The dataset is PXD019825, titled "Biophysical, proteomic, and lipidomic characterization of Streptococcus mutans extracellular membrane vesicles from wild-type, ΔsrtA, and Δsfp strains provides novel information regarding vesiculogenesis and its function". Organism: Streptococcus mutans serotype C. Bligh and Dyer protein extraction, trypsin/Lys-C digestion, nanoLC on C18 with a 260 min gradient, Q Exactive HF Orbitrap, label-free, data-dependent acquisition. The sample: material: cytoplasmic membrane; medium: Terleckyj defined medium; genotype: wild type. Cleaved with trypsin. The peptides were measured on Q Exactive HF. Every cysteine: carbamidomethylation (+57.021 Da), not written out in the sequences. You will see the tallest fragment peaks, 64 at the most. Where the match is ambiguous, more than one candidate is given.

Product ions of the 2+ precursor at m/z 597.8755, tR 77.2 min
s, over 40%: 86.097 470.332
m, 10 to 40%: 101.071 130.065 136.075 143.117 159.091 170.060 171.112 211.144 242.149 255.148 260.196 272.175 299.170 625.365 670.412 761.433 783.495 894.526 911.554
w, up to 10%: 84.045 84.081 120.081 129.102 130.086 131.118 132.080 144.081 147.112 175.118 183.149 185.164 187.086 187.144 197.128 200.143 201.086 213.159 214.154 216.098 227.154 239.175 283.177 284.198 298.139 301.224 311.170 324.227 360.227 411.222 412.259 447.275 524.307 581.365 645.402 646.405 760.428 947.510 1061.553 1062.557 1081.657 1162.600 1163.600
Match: IGLQIAEPIIK - high
PTMs: none | Formula: C56H99N13O15 | Mass error: -1.6 ppm | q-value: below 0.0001 | Protein: ABC transporter ATP-binding protein (IGS65_006535, A0AAX1K1R1) | Position in protein: 110-120 | Protein's organism: Streptococcus mutans
Labelled peaks: 147.112 [y1], 260.196 [y2], 470.332 [y4], 670.412 [y6], 783.495 [y7], 911.554 [y8], 1081.657 [y10], 171.112 [b2], 284.198 [b3], 412.259 [b4], 129.102 [y1-H2O], 130.086 [y1-NH3], 581.365 [y5-H2O], 894.526 [y8-NH3], 447.275 [y8-H2O(2+)], 143.117 [a2], 183.149 [PI-CO internal], 201.086 [AE internal], 211.144 [PI internal], 214.154 [LQ-CO internal], 242.149 [LQ internal], 298.139 [AEP internal], 299.170 [GLQ internal], 324.227 [PII internal], 411.222 [IAEP internal], 84.045 [imm(E-H2O)], 84.081 [imm(K-NH3)], 86.097 [imm(L/I)], 101.071 [imm(Q)]